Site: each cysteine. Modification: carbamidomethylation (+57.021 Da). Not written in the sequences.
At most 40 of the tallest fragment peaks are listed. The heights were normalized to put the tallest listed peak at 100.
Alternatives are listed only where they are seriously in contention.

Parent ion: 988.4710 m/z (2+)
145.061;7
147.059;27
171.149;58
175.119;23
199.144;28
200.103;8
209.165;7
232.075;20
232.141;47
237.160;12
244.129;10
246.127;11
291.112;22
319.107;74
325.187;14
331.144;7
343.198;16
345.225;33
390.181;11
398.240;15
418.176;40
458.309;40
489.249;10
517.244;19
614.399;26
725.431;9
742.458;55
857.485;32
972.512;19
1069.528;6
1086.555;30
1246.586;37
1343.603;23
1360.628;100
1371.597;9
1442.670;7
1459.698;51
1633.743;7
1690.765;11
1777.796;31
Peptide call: [Carbamyl]-VVSGMVNCNDDQGVLLGR
Confidence: very strong, 99%
Modified residues: carbamylation on the N-terminus
Calculated monoisotopic mass: 1974.9251 Da
Mass error: +1.2 ppm
Share of listed intensity explained: 59%
Protein: Protein-glutamine gamma-glutamyltransferase 2 (TGM2, P21980)
Location: 223-240
Organism: Homo sapiens
Fragment annotation: int. SG (145.061) | y1 (175.119) | y2 (232.141) | int. VSG (244.129) | y3 (345.225) | int. QGVL (398.240) | y4 (458.309) | a5 (489.249) | b5 (517.244) | y6 (614.399) | y7-NH3 (725.431) | y7 (742.458) | y8 (857.485) | y9 (972.512) | y10-NH3 (1069.528) | y10 (1086.555) | y11 (1246.586) | y12-NH3 (1343.603) | y12 (1360.628) | y13-NH3 (1442.670) | y13 (1459.698)

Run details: This one is from Homo sapiens. Conditions of this sample: clinical group: histologically normal; time: fetal; material: gut; extract: SDS-PAGE gel protein fractionation; method: gel fractionation, LTQ Orbitrap Velos; fraction: 09. The enzyme used for digestion was trypsin. Fragmentation was done with HCD.